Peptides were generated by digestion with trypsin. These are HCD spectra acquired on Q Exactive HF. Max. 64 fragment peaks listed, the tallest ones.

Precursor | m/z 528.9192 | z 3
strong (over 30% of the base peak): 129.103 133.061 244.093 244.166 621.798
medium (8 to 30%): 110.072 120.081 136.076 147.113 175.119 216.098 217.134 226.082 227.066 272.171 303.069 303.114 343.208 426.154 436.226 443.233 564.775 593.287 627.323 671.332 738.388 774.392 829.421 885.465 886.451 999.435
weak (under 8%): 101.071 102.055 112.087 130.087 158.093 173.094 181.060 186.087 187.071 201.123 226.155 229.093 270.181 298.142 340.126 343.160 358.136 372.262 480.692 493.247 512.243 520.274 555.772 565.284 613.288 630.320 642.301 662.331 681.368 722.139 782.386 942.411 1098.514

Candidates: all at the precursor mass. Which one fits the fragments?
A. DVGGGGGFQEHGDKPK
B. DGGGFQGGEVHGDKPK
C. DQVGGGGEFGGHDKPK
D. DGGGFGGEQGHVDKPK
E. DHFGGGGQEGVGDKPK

C, namely DQVGGGGEFGGHDKPK. Matched fragment ions of the b and y series: 4 for A, 4 for B, 13 for C, 3 for D and 6 for E.

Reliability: 99%
Marked peaks: 147.11 (y1), 244.17 (y2), 372.26 (y3), 681.37 (y6), 738.39 (y7), 885.47 (y8), 443.23 (y8++), 564.78 (y11++), 593.29 (y12++), 621.80 (y13++), 671.33 (y14++), 244.09 (b2), 343.16 (b3), 129.10 (y1-H2O), 130.09 (y1-NH3), 226.16 (y2-H2O), 555.77 (y11-H2O++), 613.29 (y13-NH3++), 662.33 (y14-H2O++), 226.08 (b2-H2O), 227.07 (b2-NH3), 216.10 (a2), 187.07 (GE internal), 229.09 (GGGG internal), 101.07 (immonium Q), 102.06 (immonium E), 110.07 (immonium H), 120.08 (immonium F)